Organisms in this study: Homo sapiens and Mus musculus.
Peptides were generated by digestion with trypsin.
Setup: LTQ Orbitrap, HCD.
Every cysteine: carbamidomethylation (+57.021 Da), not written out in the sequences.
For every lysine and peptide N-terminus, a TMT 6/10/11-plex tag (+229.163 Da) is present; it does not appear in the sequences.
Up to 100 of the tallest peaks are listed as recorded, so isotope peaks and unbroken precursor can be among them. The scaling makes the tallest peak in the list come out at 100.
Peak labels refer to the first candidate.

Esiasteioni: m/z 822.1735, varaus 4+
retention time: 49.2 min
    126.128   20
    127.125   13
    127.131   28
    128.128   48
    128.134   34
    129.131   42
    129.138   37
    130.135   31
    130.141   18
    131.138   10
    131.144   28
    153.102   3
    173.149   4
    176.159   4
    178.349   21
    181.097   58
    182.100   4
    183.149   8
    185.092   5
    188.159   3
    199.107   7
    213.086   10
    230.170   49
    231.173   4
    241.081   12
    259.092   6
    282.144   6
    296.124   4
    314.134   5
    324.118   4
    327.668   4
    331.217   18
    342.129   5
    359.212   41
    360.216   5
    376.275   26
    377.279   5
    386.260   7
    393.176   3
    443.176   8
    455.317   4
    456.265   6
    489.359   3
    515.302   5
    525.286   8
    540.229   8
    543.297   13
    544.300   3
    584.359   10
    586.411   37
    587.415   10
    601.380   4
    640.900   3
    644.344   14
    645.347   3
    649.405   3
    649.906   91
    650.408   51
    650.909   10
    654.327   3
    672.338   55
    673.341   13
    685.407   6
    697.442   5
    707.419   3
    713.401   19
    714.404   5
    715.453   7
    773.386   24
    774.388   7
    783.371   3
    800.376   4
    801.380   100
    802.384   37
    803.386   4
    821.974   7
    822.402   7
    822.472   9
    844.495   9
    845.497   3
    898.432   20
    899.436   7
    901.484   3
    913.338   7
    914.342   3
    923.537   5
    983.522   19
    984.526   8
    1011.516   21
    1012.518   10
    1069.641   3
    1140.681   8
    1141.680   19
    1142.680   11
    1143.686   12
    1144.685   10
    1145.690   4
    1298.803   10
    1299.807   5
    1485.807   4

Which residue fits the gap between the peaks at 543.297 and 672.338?
It works out to 129.041, which fits glutamate (E) (residue mass 129.043).

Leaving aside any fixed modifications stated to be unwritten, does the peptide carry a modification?
Yes. The peptide carries the following: oxidation on M9.

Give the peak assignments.
376.275 y1; 489.359 y2; 586.411 y3; 715.453 y4; 844.495 y5; 601.380 y6++; 1298.803 y7; 649.906 y7++; 707.419 y8++; 359.212 b1; 456.265 b2; 543.297 b3; 672.338 b4; 801.380 b5; 898.432 b6; 1011.516 b7; 697.442 y4-H2O; 640.900 y7-H2O++; 525.286 b3-H2O; 654.327 b4-H2O; 783.371 b5-H2O; 331.217 a1; 515.302 a3; 644.344 a4; 773.386 a5; 983.522 a7; 185.092 PS internal; 213.086 DP internal; 241.081 EE-H2O internal; 259.092 EE internal; 296.124 PSE-H2O internal; 314.134 PSE internal; 324.118 EDP-H2O internal; 342.129 EDP internal; 443.176 PSEE internal; 455.317 PK internal; 540.229 PSEEP internal; 584.359 PKE internal; 713.401 PKEE internal; 923.537 PKEEPI internal; 230.170 tag ion; 126.128 reporter; 127.125 reporter; 127.131 reporter; 128.128 reporter; 128.134 reporter; 129.131 reporter; 129.138 reporter; 130.135 reporter; 130.141 reporter; 131.138 reporter; 131.144 reporter; 231.173 tag ion 13C; 360.216 b1 13C; 377.279 y1 13C; 544.300 b3 13C; 587.415 y3 13C; 645.347 a4 13C; 650.408 y7++ 13C; 650.909 y7++ 13C2; 673.341 b4 13C; 714.404 PKEE internal 13C; 774.388 a5 13C; 802.384 b5 13C; 803.386 b5 13C2; 845.497 y5 13C; 899.436 b6 13C; 984.526 a7 13C; 1012.518 b7 13C; 1299.807 y7 13C

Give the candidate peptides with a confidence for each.
1. EPSEEPLPM(ox)ETEEEDPKEEPIK (0.90)